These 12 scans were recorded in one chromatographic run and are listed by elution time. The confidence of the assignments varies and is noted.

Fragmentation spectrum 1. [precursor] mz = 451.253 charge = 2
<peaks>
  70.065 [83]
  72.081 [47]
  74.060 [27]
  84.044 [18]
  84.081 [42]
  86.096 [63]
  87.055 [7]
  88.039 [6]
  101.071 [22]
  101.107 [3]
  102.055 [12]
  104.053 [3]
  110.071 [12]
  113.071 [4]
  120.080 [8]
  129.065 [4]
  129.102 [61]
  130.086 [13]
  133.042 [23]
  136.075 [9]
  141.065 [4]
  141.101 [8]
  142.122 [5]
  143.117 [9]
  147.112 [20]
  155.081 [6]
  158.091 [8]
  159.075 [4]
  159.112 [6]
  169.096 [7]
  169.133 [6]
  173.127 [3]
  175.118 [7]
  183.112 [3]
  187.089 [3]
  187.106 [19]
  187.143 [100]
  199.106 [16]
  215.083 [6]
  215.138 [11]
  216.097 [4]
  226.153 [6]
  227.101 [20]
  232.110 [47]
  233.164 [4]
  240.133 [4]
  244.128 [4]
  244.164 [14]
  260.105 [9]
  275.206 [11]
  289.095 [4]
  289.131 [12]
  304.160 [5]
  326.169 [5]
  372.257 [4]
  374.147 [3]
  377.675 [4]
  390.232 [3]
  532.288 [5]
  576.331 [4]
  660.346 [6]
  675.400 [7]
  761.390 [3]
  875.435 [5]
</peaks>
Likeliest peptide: PEVSVDKK (0.55); something unlisted (0.45)
Peak assignments: 70.065 [immonium P]; 72.081 [immonium V]; 84.044 [immonium E-H2O]; 84.081 [immonium K-NH3]; 88.039 [immonium D]; 101.107 [immonium K]; 102.055 [immonium E]; 129.102 [y1-H2O]; 130.086 [y1-NH3]; 147.112 [y1]; 199.106 [a2]; 227.101 [b2]; 275.206 [y2]; 326.169 [b3]; 390.232 [y3]; 576.331 [y5]; 675.400 [y6]

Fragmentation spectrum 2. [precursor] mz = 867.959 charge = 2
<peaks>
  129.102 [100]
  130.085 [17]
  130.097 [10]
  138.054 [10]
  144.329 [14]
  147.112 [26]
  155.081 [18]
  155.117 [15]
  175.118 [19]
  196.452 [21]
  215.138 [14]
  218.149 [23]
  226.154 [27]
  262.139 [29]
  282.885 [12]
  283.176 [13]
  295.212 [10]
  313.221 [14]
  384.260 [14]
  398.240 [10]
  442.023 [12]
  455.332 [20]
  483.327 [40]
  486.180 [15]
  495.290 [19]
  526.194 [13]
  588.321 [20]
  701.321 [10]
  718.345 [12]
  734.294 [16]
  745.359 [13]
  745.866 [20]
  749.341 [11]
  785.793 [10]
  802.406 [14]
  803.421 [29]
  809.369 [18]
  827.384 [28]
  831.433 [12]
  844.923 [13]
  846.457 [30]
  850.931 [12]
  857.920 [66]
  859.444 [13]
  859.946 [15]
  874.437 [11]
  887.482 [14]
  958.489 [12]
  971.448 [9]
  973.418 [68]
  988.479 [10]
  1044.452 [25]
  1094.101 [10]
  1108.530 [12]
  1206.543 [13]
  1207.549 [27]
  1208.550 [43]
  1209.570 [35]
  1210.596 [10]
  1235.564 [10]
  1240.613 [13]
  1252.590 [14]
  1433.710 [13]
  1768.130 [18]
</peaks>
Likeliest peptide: KLAAVTYNGVDNNR(+0.98)AK (0.90); KLAAVTYNGVDNN(+0.98)RAK (0.05)
The site of the modification is ambiguous.
Peak assignments (first sequence): 129.102 [y1-H2O]; 130.085 [y1-NH3]; 147.112 [y1]; 218.149 [y2]; 295.212 [b3-H2O]; 313.221 [b3]; 384.260 [b4]; 455.332 [a5]; 483.327 [b5]; 701.321 [y6-NH3]; 718.345 [y6]; 859.444 [precursor-NH3²⁺]; 859.946 [precursor-NH3²⁺ iso1]; 874.437 [y8]; 971.448 [y9-NH3]; 988.479 [y9]; 1235.564 [y11-NH3]; 1252.590 [y11]

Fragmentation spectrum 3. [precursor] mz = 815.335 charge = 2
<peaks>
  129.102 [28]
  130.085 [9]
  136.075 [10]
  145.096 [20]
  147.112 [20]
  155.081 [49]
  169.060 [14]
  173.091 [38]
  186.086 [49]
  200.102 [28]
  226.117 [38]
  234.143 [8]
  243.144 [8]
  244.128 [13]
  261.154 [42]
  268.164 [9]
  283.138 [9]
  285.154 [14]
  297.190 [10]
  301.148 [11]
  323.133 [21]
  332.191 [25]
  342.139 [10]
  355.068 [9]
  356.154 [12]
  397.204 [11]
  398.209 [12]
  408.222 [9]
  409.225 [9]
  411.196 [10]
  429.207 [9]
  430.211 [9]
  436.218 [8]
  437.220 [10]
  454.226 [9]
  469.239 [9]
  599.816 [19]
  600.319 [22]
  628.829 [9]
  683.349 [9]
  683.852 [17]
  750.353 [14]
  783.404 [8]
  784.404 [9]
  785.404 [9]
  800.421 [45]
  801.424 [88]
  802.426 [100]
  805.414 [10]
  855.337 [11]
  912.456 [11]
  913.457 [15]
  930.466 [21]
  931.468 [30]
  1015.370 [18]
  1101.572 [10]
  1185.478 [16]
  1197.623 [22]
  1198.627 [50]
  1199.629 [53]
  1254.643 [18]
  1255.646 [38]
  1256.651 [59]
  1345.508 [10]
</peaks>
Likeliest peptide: GQVC(+57.02)GLC(+57.02)GN(+0.98)YDGNSK (0.55); GQVC(+57.02)GLC(+57.02)GNYDGN(+0.98)SK (0.30); something unlisted (0.15)
The site of the modification is ambiguous.
Peak assignments (first sequence): 129.102 [y1-H2O]; 130.085 [y1-NH3]; 136.075 [immonium Y]; 147.112 [y1]; 169.060 [b2-NH3]; 186.086 [b2]; 234.143 [y2]; 285.154 [b3]; 855.337 [y8]; 1015.370 [y9]; 1185.478 [y11]; 1345.508 [y12]

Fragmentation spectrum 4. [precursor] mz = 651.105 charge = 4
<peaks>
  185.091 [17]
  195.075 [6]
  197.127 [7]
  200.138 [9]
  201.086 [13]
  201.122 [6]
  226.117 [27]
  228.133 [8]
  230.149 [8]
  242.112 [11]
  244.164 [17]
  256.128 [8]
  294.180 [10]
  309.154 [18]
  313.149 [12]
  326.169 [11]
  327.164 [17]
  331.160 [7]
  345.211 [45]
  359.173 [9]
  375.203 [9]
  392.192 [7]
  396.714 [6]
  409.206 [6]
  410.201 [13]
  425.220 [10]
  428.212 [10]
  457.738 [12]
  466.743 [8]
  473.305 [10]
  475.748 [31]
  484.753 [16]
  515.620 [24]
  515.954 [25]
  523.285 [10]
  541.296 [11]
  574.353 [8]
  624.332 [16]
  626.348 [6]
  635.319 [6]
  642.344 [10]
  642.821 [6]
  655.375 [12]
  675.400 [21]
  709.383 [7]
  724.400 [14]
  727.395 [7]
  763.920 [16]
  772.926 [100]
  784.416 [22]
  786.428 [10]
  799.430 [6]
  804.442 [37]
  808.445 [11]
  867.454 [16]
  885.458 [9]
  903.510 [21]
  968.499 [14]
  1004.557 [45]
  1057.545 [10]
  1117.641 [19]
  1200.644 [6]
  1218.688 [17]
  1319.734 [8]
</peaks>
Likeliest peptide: GTTAKPVETTAPGATTLTVETTKPTK (0.75); something unlisted (0.25)
Peak assignments: 197.127 [int PV]; 200.138 [int AK]; 201.122 [int TV]; 226.117 [int APG]; 230.149 [y2-H2O]; 242.112 [b3-H2O]; 313.149 [b4-H2O]; 326.169 [int PVE]; 327.164 [int TAPG]; 331.160 [b4]; 345.211 [y3]; 428.212 [int PGATT]; 473.305 [y4]; 484.753 [b10-H2O²⁺]; 515.620 [y15³⁺]; 515.954 [y15³⁺ iso1]; 541.296 [int PGATTL]; 574.353 [y5]; 655.375 [b7]; 675.400 [y6]; 724.400 [y14²⁺]; 763.920 [y15-H2O²⁺]; 772.926 [y15²⁺]; 784.416 [b8]; 786.428 [y7-H2O]; 804.442 [y7]; 808.445 [y16²⁺]; 867.454 [b9-H2O]; 885.458 [b9]; 903.510 [y8]; 968.499 [b10-H2O]; 1004.557 [y9]; 1057.545 [b11]; 1117.641 [y10]; 1218.688 [y11]; 1319.734 [y12]

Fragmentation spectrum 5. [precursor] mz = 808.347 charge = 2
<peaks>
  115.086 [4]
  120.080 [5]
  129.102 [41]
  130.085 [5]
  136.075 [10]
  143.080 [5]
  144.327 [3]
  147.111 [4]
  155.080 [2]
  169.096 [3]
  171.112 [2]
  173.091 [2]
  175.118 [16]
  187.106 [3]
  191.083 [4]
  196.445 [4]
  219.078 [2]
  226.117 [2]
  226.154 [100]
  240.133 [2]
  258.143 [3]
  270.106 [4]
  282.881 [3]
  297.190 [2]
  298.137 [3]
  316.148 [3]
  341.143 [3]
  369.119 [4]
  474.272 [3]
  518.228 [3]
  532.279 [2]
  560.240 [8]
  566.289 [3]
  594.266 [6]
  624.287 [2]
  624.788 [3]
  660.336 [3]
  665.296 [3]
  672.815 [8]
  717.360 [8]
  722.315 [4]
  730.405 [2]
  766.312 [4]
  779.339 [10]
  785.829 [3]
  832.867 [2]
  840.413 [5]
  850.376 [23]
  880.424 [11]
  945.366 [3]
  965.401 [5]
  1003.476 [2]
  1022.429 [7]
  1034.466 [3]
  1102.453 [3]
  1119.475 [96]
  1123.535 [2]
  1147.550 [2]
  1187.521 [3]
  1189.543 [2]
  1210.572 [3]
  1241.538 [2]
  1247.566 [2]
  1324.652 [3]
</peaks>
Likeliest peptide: C(+39.99)GAPKPGDAGGFGGGGDR (0.70); something unlisted (0.30)
Peak assignments: 120.080 [immonium F]; 155.080 [int PG]; 169.096 [int AP]; 175.118 [y1]; 226.117 [int GAP]; 226.154 [int PK]; 270.106 [int PGD]; 297.190 [int APK]; 341.143 [int PGDA]; 369.119 [b4]; 518.228 [y6]; 560.240 [y13²⁺]; 566.289 [int PKPGDA]; 594.266 [b6]; 624.287 [y14²⁺]; 624.788 [y14²⁺ iso1]; 665.296 [y7]; 672.815 [y15²⁺]; 722.315 [y8]; 766.312 [b8]; 779.339 [y9]; 850.376 [y10]; 965.401 [y11]; 1022.429 [y12]; 1102.453 [y13-NH3]; 1119.475 [y13]; 1247.566 [y14]

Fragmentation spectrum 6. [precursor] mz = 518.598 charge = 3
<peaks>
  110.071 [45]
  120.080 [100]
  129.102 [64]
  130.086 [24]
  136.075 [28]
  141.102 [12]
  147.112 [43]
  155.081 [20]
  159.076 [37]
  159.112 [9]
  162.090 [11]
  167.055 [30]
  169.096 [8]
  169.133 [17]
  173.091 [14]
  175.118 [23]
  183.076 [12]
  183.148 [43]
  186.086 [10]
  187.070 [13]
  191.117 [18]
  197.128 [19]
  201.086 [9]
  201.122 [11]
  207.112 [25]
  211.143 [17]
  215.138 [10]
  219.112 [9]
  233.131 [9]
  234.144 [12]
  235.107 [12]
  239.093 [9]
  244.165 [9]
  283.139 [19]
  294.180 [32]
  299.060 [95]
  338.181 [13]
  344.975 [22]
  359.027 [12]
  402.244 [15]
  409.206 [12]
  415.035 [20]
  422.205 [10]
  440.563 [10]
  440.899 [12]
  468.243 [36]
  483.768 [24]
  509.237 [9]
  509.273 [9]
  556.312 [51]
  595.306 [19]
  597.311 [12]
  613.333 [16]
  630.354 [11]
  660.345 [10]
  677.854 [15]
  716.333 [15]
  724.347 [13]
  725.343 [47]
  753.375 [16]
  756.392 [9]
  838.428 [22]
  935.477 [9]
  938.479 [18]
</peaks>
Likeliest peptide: KHYSAELESVDFK via the M+1 peak (0.85); something unlisted (0.15)
Peak assignments: 110.071 [immonium H]; 120.080 [immonium F]; 129.102 [y1-H2O]; 130.086 [y1-NH3]; 136.075 [immonium Y]; 147.112 [y1]; 294.180 [y2]; 409.206 [y3]; 595.306 [y5]; 716.333 [b6]; 724.347 [y6]

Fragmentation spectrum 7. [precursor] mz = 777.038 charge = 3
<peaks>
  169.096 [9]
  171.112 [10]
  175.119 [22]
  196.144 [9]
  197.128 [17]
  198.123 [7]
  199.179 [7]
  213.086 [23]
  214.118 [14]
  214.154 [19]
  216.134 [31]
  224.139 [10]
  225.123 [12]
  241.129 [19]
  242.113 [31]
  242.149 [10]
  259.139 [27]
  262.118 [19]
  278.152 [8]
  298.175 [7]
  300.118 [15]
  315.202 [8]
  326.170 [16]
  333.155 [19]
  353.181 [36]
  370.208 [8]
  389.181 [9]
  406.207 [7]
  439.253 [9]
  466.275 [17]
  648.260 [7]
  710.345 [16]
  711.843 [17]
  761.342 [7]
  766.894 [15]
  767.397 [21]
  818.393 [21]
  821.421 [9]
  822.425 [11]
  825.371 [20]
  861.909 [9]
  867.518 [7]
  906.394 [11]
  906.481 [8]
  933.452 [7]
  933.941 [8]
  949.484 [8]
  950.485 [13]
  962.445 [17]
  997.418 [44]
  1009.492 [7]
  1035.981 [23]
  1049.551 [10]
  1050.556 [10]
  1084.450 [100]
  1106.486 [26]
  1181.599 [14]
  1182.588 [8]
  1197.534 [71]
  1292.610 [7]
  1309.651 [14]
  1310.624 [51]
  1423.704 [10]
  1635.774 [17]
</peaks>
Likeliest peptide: TR(+0.98)FGGSSPDIILSGDDEDYKR (0.90)
Peak assignments: 175.119 [y1]; 213.086 [int PD]; 241.129 [b2-H2O]; 242.113 [b2-NH3]; 259.139 [b2]; 262.118 [int FGG]; 300.118 [int SPD]; 326.170 [int PDI]; 389.181 [b3-NH3]; 406.207 [b3]; 439.253 [int PDII]; 466.275 [y3]; 710.345 [y5]; 818.393 [y14²⁺]; 825.371 [y6]; 861.909 [y15²⁺]; 906.394 [b9]; 933.941 [y17²⁺]; 962.445 [y18²⁺]; 997.418 [y8]; 1035.981 [y19²⁺]; 1084.450 [y9]; 1197.534 [y10]; 1292.610 [y11-H2O]; 1310.624 [y11]; 1423.704 [y12]; 1635.774 [y14]

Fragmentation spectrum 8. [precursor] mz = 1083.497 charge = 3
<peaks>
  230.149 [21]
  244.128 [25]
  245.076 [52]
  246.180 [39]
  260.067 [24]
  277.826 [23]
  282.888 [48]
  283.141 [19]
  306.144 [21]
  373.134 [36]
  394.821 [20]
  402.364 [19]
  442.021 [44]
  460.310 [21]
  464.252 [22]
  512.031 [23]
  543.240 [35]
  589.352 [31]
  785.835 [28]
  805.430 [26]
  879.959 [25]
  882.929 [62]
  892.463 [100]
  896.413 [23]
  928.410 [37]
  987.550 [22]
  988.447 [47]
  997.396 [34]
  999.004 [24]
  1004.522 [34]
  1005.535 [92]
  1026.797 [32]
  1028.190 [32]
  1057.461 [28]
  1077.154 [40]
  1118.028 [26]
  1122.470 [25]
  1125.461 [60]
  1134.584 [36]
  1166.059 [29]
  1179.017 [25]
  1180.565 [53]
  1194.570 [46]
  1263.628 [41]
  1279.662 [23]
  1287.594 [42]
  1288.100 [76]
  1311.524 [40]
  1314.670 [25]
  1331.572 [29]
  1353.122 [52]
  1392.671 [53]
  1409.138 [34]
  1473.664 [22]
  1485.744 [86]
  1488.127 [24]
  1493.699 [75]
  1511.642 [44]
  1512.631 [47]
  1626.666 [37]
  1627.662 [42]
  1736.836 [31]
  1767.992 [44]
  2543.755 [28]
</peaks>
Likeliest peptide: AVDEQMGEHQGETVDKTEEEISTDELTVK via the M+1 peak (0.99)
Peak assignments: 230.149 [int KT]; 244.128 [int DK]; 245.076 [int DE]; 246.180 [y2]; 373.134 [int DEQ]; 460.310 [y4]; 543.240 [b5]; 589.352 [y5]; 805.430 [y7]; 892.463 [y8]; 928.410 [b17²⁺]; 997.396 [b9]; 1005.535 [y9]; 1057.461 [b19²⁺]; 1077.154 [precursor-H2O³⁺]; 1125.461 [b10]; 1134.584 [y10]; 1194.570 [y21²⁺]; 1263.628 [y11]; 1287.594 [y23²⁺]; 1288.100 [y23²⁺ iso1]; 1311.524 [b12]; 1353.122 [y24²⁺]; 1392.671 [y12]; 1493.699 [y13]; 1511.642 [b14]; 1626.666 [b15]; 1627.662 [b15 iso1]; 1736.836 [y15]

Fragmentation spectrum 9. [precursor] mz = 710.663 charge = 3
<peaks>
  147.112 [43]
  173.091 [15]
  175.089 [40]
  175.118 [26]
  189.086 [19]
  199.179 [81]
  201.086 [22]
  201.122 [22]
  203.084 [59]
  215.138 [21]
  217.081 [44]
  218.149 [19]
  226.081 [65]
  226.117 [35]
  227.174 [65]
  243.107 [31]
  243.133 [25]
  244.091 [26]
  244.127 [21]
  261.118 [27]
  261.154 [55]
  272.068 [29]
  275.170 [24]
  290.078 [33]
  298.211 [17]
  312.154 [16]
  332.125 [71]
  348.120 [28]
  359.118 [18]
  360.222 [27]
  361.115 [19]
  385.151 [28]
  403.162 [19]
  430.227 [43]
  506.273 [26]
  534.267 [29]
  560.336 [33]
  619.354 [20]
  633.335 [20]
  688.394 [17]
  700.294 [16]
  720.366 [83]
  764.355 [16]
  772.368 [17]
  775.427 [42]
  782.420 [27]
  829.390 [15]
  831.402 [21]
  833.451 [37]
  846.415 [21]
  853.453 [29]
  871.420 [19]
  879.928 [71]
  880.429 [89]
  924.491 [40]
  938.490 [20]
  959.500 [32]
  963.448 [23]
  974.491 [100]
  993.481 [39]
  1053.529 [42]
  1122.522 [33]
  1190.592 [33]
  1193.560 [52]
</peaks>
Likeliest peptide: EC(+57.02)IESVVGSDDYSQSLVNK via the M+1 peak (0.99)
Peak assignments: 147.112 [y1]; 244.127 [y2-NH3]; 261.154 [y2]; 272.068 [b2-H2O]; 290.078 [b2]; 360.222 [y3]; 385.151 [b3-H2O]; 403.162 [b3]; 560.336 [y5]; 688.394 [y6]; 700.294 [b6-H2O]; 775.427 [y7]; 938.490 [y8]

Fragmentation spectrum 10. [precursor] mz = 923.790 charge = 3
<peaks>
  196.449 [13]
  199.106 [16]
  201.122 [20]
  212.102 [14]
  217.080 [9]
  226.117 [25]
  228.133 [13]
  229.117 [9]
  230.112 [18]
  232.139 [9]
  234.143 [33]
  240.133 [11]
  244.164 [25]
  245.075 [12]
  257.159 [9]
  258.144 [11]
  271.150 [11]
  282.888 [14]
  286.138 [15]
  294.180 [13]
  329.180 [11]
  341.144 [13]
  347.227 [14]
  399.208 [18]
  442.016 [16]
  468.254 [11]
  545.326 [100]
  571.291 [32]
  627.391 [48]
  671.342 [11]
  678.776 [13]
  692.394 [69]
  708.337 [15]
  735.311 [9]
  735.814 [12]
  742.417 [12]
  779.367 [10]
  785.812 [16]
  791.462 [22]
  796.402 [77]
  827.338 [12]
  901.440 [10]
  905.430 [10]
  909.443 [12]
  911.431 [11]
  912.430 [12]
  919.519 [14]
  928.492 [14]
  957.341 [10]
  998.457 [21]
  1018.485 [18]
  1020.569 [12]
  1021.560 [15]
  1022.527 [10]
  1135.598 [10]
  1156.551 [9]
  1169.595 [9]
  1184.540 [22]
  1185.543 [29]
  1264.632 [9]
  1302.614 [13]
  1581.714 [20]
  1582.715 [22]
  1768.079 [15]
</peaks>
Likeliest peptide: QTQKPQTGGLFSDDEDTQVFPTISK via the M+2 peak (0.90)
Peak assignments: 212.102 [b2-H2O]; 228.133 [int GGL]; 230.112 [b2]; 234.143 [y2]; 329.180 [int TQV]; 341.144 [b3-NH3]; 347.227 [y3]; 468.254 [b4-H2O]; 545.326 [y5]; 692.394 [y6]; 791.462 [y7]; 909.443 [b9-NH3]; 912.430 [y16-H2O²⁺]; 919.519 [y8]; 1020.569 [y9]; 1022.527 [b10-NH3]; 1135.598 [y10]; 1169.595 [b11-NH3]; 1264.632 [y11]; 1302.614 [b24-NH3²⁺]; 1581.714 [y14]; 1582.715 [y14 iso1]

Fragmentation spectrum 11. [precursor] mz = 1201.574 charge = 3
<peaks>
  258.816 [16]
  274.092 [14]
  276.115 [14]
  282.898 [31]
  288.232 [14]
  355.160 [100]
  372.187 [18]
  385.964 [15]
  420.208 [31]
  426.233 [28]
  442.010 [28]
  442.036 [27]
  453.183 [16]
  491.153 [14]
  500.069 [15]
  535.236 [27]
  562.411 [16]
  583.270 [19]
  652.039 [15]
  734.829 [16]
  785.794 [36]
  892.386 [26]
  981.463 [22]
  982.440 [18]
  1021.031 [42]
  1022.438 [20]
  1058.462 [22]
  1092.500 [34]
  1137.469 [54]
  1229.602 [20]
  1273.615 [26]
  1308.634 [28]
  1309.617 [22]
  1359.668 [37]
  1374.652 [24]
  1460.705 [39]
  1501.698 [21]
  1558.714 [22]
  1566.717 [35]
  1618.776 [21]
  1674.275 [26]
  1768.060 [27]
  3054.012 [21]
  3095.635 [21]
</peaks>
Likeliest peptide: RVDVEEQEASSSVSIAHSASATGPISIDEIDTDGK via the M+2 peak (0.75); RVDVEEQ(+0.98)EASSSVSIAHSASATGPISIDEIDTDGK via the M+1 peak (0.15)
The 1 Da shift has two readings: isotope or deamidation.
Peak assignments (first sequence): 420.208 [y4]; 535.236 [y5]; 892.386 [y8]; 1092.500 [y10]; 1229.602 [y25²⁺]; 1308.634 [y27²⁺]; 1359.668 [y13]; 1460.705 [y14]; 1501.698 [y30²⁺]; 1618.776 [y16]

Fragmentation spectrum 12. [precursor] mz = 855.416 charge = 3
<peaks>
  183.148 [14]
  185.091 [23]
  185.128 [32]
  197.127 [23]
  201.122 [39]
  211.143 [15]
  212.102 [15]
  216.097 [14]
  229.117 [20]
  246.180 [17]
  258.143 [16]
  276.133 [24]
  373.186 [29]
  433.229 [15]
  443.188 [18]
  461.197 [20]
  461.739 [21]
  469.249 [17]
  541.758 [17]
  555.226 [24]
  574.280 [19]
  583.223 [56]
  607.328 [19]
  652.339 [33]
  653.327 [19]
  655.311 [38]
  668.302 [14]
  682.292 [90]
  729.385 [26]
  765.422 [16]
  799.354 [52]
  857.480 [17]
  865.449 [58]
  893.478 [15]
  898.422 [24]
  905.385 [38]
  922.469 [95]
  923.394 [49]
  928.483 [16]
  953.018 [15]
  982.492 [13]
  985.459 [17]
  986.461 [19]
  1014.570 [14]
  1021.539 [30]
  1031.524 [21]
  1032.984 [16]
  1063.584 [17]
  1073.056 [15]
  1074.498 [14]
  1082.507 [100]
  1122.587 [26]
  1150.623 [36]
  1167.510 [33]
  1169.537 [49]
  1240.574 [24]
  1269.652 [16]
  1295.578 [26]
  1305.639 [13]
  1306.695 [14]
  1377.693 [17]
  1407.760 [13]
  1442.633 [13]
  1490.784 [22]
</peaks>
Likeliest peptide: YN(-17.03)GQHVPGSPFQFTVGPLGEGGAHK (0.25); YNGQ(-17.03)HVPGSPFQFTVGPLGEGGAHK (0.10); something unlisted (0.65)
The site of the modification is ambiguous.
Peak assignments (first sequence): 258.143 [int TVG]; 373.186 [int PFQ]; 433.229 [y9²⁺]; 461.739 [y10²⁺]; 469.249 [y5]; 555.226 [a5]; 583.223 [b5]; 655.311 [y7]; 682.292 [b6]; 865.449 [y9]; 905.385 [b9-H2O]; 922.469 [y10]; 923.394 [b9]; 982.492 [y20-H2O²⁺]; 1021.539 [y11]; 1122.587 [y12]; 1167.510 [b11]; 1269.652 [y13]; 1295.578 [b12]; 1442.633 [b13]

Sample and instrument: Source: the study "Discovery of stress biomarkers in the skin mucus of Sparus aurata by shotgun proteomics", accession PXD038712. Taxonomy: Sparus aurata. Sample conditions: material: skin mucus; treatment: hypoxia. Peptides were produced with trypsin as the protease. Recorded on Q Exactive.